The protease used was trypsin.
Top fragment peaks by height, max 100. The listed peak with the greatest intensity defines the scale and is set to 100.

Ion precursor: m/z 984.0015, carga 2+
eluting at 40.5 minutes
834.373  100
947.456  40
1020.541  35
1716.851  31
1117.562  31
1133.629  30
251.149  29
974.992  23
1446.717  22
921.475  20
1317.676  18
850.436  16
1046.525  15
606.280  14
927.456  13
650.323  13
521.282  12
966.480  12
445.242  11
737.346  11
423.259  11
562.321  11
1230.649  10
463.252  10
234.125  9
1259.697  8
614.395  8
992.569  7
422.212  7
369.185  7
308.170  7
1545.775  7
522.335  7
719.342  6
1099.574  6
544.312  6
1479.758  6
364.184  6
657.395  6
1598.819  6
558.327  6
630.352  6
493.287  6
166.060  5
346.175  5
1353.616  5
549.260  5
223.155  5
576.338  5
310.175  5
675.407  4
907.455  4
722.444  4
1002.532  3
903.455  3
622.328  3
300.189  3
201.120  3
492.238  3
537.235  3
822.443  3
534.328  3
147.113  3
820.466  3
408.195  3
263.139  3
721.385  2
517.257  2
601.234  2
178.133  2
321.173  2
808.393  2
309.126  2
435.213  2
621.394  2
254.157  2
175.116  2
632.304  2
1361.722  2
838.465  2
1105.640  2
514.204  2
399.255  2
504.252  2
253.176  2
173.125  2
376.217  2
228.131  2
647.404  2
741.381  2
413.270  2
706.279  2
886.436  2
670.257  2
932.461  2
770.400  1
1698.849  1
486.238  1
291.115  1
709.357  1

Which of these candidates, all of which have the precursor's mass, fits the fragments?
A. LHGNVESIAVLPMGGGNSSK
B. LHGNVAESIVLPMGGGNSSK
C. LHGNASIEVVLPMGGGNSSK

Candidate A.

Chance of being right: 0.99
Ion assignments: 147.113 y1, 321.173 y3, 435.213 y4, 492.238 y5, 549.260 y6, 606.280 y7, 834.373 y9, 947.456 y10, 1046.525 y11, 1117.562 y12, 1230.649 y13, 1317.676 y14, 1446.717 y15, 1545.775 y16, 1716.851 y18, 927.456 y19^2, 251.149 b2, 308.170 b3, 422.212 b4, 521.282 b5, 650.323 b6, 737.346 b7, 850.436 b8, 921.475 b9, 1020.541 b10, 1133.629 b11, 1361.722 b13, 1698.849 y18-H2O, 504.252 b5-NH3, 719.342 b7-H2O, 903.455 b9-H2O, 1002.532 b10-H2O, 223.155 a2, 493.287 a5, 622.328 a6, 709.357 a7, 822.443 a8, 974.992 precursor-H2O^2, 173.125 internal-SI-CO, 201.120 internal-SI, 309.126 internal-HGN, 408.195 internal-HGNV, 514.204 internal-PMGGGN